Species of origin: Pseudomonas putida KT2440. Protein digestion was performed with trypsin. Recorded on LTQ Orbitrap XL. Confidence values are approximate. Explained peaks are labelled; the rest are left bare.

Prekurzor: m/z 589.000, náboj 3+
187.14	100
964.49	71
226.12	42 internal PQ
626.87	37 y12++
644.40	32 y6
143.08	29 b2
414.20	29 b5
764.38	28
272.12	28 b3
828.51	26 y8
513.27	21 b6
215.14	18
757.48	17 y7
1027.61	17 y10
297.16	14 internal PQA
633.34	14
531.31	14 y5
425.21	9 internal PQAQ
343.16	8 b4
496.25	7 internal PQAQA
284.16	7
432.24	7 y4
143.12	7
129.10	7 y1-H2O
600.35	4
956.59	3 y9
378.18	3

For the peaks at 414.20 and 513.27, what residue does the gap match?
gap=99.07; residue=valine (V); residue mass=99.07

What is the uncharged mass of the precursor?
In daltons, 1763.978, from (m/z − 1.00728) × 3.

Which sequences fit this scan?
AAEAAVPQAQAILVDAVK
Match confidence: 0.85
Also possible: AAEAAVPQAQALLVDAVK (0.10)
Mass alone cannot separate the I and L versions.

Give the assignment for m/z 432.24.
m/z 432.24 is due to y4, that is, the last 4 residues (DAVK), charge 1+.

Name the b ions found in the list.
b2, b3, b4, b5 and b6.